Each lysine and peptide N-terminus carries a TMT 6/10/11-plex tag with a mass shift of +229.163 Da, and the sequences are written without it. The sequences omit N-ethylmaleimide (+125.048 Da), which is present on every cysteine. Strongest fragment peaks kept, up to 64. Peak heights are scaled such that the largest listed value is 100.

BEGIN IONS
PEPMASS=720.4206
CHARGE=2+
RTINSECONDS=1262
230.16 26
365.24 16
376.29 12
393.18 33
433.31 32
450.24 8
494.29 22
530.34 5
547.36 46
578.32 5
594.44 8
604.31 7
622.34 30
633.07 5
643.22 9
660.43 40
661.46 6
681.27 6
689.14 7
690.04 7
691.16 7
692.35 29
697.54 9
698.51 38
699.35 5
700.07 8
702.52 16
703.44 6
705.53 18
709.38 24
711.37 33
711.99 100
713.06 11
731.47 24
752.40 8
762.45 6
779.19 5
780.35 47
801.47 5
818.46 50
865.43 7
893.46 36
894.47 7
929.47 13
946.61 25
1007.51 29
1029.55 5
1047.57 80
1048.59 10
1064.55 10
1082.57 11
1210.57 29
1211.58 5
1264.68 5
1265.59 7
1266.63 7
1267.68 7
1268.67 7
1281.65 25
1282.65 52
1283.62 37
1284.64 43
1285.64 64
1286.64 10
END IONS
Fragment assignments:
y1 +K: 376.29
y2 +G: 433.31
y3 +N: 547.36
y4 +L: 660.43
y5 +A: 731.47
y6 +S: 818.46
y7 +Q: 946.61
y8 +T: 1047.57
b1 +Y: 393.18
b2 +T: 494.29
b3 +Q: 622.34
b4 +S: 709.38
b5 +A: 780.35
b6 +L: 893.46
b7 +N: 1007.51
b8 +G: 1064.55
y3-NH3: 530.34
y6-NH3: 801.47
y7-NH3: 929.47
y8-H2O: 1029.55
b3-H2O: 604.31
b4-NH3: 692.35
b5-H2O: 762.45
a1: 365.24
a3: 594.44
a5: 752.40
a6: 865.43
p-H2O 2+: 711.37
y4 isotope: 661.46
b6 isotope: 894.47
y8 isotope: 1048.59
What it could be:
#1 YTQSALNGK, probability 0.99
Mass error: +5.6 ppm
Bonds covered: 8 of 8
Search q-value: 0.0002
Source protein: Metalloreductase STEAP4 (Steap4, Q923B6)
Position in protein: 459-467
Taxon: Mus musculus
Precursor neutral mass: 1438.827 Da
Residues the ladder does not order: none

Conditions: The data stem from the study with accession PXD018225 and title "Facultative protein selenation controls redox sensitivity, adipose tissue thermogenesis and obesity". Material from Mus musculus was analysed. Digestion of the proteins employed trypsin. Recorded with CID fragmentation (instrument: LTQ Orbitrap Velos). Fragment m/z values are accurate only to about 0.5.